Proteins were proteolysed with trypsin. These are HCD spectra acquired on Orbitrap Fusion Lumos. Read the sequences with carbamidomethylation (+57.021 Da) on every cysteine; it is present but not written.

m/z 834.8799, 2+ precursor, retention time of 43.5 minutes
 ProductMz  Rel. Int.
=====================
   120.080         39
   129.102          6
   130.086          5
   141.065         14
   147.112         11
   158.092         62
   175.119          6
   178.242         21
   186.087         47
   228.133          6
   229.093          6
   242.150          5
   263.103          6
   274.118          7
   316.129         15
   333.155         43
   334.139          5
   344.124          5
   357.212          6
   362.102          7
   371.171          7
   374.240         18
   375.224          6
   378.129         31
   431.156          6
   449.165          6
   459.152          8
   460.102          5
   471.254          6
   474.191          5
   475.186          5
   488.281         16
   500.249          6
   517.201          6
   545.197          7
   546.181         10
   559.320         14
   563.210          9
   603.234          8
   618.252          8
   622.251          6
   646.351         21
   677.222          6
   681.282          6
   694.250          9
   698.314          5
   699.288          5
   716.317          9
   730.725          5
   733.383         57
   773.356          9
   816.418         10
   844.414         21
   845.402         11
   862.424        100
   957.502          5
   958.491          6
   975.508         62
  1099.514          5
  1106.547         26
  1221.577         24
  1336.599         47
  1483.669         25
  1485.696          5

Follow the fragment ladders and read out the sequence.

The uncharged mass of the precursor at m/z 834.8799 (2+) is 1667.745 Da.

y series, read from the C-terminus, beginning at water plus a proton (19.018):
y1 147.112: +128.094 = K
y3 374.240: +227.128 = a gap that fits A + R, or L/I + N, or Q + V (order open)
y4 488.281: +114.041 = N
y5 559.320: +71.039 = A
y6 646.351: +87.031 = S
y7 733.383: +87.032 = S
y8 862.424: +129.041 = E
y9 975.508: +113.084 = L/I
y10 1106.547: +131.039 = M
y11 1221.577: +115.030 = D
y12 1336.599: +115.022 = D
y13 1483.669: +147.070 = F
What is left from the last y ion to MH+: 185.08 = a gap that fits A + N, or G + Q (order open)

b series, reading in from the N-terminus, initial value a proton (1.007):
b2 186.087: +185.080 = a gap that fits A + N, or G + Q (order open)
b3 333.155: +147.068 = F
b5 563.210: +230.055 = maybe D + D
b6 694.250: +131.040 = M

The steps fix [185.080 Da]FDDMLESSAN[227.128 Da]K, where a mass stands for residues that they leave open. Any L could be I.

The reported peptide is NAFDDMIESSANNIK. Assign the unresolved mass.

NA accounts for the 185.080 gap (calc. 185.080).
NI accounts for the 227.128 gap (calc. 227.127).
The peptide's calculated mass is 1667.746 Da.

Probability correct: 99%
Peak labels:
147.112: y1
374.240: y3
488.281: y4
559.320: y5
646.351: y6
733.383: y7
862.424: y8
975.508: y9
1106.547: y10
1221.577: y11
1336.599: y12
1483.669: y13
186.087: b2
333.155: b3
563.210: b5
694.250: b6
129.102: y1-H2O
130.086: y1-NH3
357.212: y3-NH3
471.254: y4-NH3
844.414: y8-H2O
845.402: y8-NH3
957.502: y9-H2O
958.491: y9-NH3
316.129: b3-NH3
431.156: b4-NH3
545.197: b5-H2O
546.181: b5-NH3
677.222: b6-NH3
158.092: a2
228.133: int. NI
229.093: int. NN
263.103: int. FD
334.139: int. AFD
362.102: int. DDM
378.129: int. FDD
449.165: int. AFDD
475.186: int. DDMI
120.080: immonium F